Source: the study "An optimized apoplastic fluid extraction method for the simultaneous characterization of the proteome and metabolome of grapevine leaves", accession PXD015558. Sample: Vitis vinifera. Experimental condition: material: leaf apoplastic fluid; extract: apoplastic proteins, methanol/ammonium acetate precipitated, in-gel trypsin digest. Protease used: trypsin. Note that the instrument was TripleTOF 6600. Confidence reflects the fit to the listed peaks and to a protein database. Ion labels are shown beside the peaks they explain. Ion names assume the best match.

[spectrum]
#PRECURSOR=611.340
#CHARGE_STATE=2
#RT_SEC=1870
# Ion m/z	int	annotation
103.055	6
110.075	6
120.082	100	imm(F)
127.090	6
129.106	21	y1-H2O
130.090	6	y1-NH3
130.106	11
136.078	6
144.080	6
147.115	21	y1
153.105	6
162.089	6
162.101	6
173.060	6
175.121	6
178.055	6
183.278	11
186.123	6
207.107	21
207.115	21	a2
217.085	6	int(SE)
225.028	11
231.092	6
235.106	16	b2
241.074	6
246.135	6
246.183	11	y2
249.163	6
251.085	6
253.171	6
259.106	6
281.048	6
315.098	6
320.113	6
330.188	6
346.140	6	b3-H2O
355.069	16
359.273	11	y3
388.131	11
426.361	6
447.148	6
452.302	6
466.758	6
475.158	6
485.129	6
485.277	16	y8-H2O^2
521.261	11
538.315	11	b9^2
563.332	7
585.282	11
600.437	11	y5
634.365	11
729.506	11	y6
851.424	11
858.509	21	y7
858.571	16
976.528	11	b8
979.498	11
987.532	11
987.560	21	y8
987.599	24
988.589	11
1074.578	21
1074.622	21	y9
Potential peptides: {"FSEEEIKLVK": "high, 99%"}
Monoisotopic mass: 1220.6653 Da
Backbone bonds with an ion: 8 of 9
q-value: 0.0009
Measured neutral mass: 1220.665 Da